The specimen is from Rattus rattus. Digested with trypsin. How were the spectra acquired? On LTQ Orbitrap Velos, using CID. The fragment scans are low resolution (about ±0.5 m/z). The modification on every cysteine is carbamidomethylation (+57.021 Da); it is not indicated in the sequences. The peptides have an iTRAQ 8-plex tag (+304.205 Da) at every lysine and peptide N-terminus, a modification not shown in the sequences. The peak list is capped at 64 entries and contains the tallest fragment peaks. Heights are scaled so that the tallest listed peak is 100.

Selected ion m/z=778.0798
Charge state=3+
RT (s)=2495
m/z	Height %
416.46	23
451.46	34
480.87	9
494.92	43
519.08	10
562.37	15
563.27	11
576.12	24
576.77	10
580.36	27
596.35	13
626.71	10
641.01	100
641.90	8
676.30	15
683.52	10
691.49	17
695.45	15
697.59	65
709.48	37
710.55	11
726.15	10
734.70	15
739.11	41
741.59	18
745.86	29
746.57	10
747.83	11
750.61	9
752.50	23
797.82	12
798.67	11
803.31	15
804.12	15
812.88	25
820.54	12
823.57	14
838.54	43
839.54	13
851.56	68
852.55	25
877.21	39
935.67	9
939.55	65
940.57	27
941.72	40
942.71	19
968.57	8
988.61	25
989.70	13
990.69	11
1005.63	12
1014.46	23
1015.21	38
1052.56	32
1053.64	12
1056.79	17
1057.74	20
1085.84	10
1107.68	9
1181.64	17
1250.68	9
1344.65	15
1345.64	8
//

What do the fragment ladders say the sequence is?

With m/z 778.0798 and charge 3+, the precursor has a neutral mass of 2331.218 Da.

y series (read from the C-terminus; start 19.018, water plus a proton):
y1 451.46: +432.44 = K(+304.21)
y2 580.36: +128.90 = E
y3 709.48: +129.12 = E
y4 838.54: +129.06 = E
y5 939.55: +101.01 = T
y6 1052.56: +113.01 = L/I
y7 1181.64: +129.08 = E
y8 1344.65: +163.01 = Y
Subtracting the last y ion from MH+: 987.57 = residues not identified by this step

In the b series, reading runs from the N-terminus and begins at a proton (1.007):
b2 596.35: +595.34 = a gap that could be C(+57.02) + M, or Q + Y, after taking off the terminal +304.21
b3 695.45: +99.10 = V
b4 752.50: +57.05 = G
b5 851.56: +99.06 = V
b6 988.61: +137.05 = H

These steps get as far as [595.34 Da]VGVHYELTEEEK, leaving the gaps open. I and L are not distinguished.

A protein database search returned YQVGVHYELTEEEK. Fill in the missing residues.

- [+304.2054]-YQ: calculated 595.327, observed 595.34
Calculated mass 2331.221 Da; observed 2331.218 Da.

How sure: confident
Peak annotations: 451.46 -> y1 | 494.92 -> b6++ or y9+++ | 562.37 -> y2-H2O | 580.36 -> y2 | 596.35 -> b2 | 641.01 -> b8++ | 691.49 -> y3-H2O | 695.45 -> b3 | 697.59 -> b9++ | 709.48 -> y3 | 710.55 -> y3 isotope | 739.11 -> b10-H2O++ | 741.59 -> y9++ | 752.50 -> b4 | 820.54 -> y4-H2O | 823.57 -> a5 | 838.54 -> y4 | 839.54 -> y4 isotope | 851.56 -> b5 | 852.55 -> b5 isotope | 877.21 -> b12++ | 939.55 -> y5 | 940.57 -> y5 isotope | 941.72 -> b13++ | 988.61 -> b6 | 989.70 -> b6 isotope | 1052.56 -> y6 | 1053.64 -> y6 isotope | 1181.64 -> y7 | 1344.65 -> y8 | 1345.64 -> y8 isotope